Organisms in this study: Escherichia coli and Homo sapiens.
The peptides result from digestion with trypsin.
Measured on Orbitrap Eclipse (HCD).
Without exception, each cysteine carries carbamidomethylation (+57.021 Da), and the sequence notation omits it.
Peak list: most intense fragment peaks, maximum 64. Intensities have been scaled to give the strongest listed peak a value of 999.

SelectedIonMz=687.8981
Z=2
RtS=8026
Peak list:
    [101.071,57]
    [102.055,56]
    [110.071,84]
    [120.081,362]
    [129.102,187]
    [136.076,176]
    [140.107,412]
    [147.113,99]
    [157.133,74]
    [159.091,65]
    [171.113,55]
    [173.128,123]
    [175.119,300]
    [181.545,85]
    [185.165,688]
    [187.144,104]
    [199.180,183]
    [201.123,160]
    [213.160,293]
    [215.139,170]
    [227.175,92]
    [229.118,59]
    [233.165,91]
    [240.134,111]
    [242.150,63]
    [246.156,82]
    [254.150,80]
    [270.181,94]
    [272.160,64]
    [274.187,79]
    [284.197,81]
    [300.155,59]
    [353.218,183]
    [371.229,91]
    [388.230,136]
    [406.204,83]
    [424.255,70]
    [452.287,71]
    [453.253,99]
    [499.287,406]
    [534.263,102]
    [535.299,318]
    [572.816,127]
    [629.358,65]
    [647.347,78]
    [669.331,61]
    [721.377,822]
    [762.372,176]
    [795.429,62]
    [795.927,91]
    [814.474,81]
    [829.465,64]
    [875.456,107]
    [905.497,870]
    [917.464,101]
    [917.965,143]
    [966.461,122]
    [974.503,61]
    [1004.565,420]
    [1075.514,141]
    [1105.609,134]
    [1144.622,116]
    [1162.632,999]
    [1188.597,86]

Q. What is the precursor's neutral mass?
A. Evaluating 2 × (m/z − 1.00728) gives 1373.782 Da.

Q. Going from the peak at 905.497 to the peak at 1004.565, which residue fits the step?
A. The match is valine (V): gap 99.068, residue mass 99.068.

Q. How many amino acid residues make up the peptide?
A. The peptide is 11 residues long.

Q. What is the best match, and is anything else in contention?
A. VLGTVK[+56.0262]WFNVR
Confidence: good, 90%

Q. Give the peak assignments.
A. 175.119 = y1, 274.187 = y2, 388.230 = y3, 535.299 = y4, 721.377 = y5, 905.497 = y6, 453.253 = y6++, 1004.565 = y7, 1105.609 = y8, 1162.632 = y9, 213.160 = b2, 270.181 = b3, 371.229 = b4, 1144.622 = y9-H2O, 572.816 = y9-H2O++, 629.358 = y10-H2O++, 353.218 = b4-H2O, 452.287 = b5-H2O, 185.165 = a2, 171.113 = int LG, 173.128 = int TV-CO, 201.123 = int TV, 254.150 = int LGT-H2O, 272.160 = int LGT, 284.197 = int VK[+56.0262], 120.081 = immonium F, 159.091 = immonium W